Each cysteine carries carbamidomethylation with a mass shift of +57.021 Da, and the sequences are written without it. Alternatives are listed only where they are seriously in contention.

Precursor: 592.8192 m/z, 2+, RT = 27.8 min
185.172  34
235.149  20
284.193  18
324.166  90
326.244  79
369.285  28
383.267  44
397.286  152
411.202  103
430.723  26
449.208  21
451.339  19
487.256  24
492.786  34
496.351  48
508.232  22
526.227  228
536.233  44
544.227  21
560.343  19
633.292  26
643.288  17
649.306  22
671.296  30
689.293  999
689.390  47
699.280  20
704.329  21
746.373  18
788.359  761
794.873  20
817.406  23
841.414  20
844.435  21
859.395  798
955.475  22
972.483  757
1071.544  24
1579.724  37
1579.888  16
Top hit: LVLAVYDSPAH
Est. probability: 99%
Runners-up: none in contention
Chemical formula: C55H85N13O16 | Monoisotopic mass: 1183.6237 Da | Precursor mass error: +0.1 ppm | Backbone bonds with an ion: 8 of 10 | Residues whose order the peaks leave open: P9-H11
Marked peaks: y3 (324.166); b3 (326.244); a4 (369.285); int VLAV (383.267); b4 (397.286); y4 (411.202); b5 (496.351); y5 (526.227); y6 (689.293); y7 (788.359); y8 (859.395); y9 (972.483); y10 (1071.544)

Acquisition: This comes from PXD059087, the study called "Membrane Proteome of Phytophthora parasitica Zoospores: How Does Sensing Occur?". Species: Phytophthora nicotianae. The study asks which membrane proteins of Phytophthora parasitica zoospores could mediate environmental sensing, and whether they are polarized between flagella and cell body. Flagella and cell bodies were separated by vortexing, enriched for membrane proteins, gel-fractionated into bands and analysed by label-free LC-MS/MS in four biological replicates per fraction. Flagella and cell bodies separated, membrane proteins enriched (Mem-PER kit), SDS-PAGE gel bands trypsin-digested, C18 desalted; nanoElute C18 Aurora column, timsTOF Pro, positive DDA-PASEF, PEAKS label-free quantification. Sample conditions: material: zoospore flagella membrane fraction; time: zoospore stage; medium: V8 liquid medium, then 2% water agar for 7 days, zoospores released in water; extract: membrane-enriched (Mem-PER), SDS-PAGE gel band in-gel tryptic digest. Enzymatic digestion was performed using trypsin. Acquired on timsTOF Pro.